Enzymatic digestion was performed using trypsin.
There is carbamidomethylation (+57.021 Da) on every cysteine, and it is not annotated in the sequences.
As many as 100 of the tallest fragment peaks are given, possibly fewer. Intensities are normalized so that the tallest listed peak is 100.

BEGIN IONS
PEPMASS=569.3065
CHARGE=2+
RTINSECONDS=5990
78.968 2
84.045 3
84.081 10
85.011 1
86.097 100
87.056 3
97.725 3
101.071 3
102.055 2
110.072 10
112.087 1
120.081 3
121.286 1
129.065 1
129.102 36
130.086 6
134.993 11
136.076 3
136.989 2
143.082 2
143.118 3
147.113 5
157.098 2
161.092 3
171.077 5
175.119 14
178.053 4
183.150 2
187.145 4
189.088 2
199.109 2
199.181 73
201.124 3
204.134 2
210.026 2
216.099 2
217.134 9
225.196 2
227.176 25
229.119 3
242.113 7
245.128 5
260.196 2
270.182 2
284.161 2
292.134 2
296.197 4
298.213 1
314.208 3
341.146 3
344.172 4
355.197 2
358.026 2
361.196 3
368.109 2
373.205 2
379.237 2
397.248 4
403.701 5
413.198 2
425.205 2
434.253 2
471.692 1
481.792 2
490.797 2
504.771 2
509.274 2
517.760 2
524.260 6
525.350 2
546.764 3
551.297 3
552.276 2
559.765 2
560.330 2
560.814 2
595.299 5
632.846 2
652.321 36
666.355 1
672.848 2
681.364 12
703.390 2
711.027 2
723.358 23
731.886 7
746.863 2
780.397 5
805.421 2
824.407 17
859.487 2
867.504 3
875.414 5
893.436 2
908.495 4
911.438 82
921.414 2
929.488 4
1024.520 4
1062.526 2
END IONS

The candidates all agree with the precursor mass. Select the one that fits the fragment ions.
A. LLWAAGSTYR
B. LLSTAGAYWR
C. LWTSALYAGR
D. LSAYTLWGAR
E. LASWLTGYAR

It is B, LLSTAGAYWR. Tally of matched b and y ions: 4 for A, 11 for B, 2 for C, 4 for D and 2 for E.

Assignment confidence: very strong
Peak assignments: 86.097 -> immonium L/I; 911.438 -> y8; 199.181 -> a2; 652.321 -> y5; 227.176 -> b2; 723.358 -> y6; 824.407 -> y7; 175.119 -> y1; 524.260 -> y3; 595.299 -> y4; 403.701 -> y7-18(2+); 171.077 -> internal-ST-18; 344.172 -> y2-17; 397.248 -> b4-18; 1024.520 -> y9; 296.197 -> b3-18; 201.124 -> internal-LS; 161.092 -> internal-ST-28; 136.076 -> immonium Y; 101.071 -> internal-AG-28; 314.208 -> b3; 361.196 -> y2; 189.088 -> internal-ST; 112.087 -> immonium R-17; 129.065 -> internal-AG